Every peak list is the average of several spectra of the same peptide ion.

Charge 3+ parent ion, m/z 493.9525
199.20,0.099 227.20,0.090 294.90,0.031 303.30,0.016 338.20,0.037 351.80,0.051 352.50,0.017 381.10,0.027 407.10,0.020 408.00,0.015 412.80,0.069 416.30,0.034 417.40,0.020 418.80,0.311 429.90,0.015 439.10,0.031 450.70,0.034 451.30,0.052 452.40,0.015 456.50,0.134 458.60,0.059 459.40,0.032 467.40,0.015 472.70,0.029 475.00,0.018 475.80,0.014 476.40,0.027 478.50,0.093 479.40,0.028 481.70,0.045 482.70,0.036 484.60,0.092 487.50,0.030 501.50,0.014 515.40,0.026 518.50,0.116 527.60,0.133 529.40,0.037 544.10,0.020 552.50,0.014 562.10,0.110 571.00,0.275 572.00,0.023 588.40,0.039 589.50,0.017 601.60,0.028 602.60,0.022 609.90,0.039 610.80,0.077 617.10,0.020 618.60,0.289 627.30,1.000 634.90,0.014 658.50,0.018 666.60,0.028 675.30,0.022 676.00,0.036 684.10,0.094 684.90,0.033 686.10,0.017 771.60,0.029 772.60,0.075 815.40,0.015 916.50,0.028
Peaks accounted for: 338.20 -> y2 +YR, 451.30 -> y3 +L, 588.40 -> y4 +H, 916.50 -> y7 +TNL, 527.60 -> y8^2+ +H, 571.00 -> y9^2+ +S, 627.30 -> y10^2+ +L, 418.80 -> y10^3+, 684.10 -> y11^2+ +L, 456.50 -> y11^3+, 227.20 -> b2 +LL, 515.40 -> b9^2+, 518.50 -> y8-H2O^2+, 562.10 -> y9-H2O^2+, 618.60 -> y10-H2O^2+, 199.20 -> a2, 452.40 -> y3 iso1, 589.50 -> y4 iso1
Putative IDs: {"LLLSHTNLHLYR": "confident"}
Order not shown by the fragments: T6-L8, Y11-R12

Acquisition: The sample derives from Schizosaccharomyces pombe. Method used for fragmentation: CID. Fragment masses are of low resolution, good to about 0.5 m/z.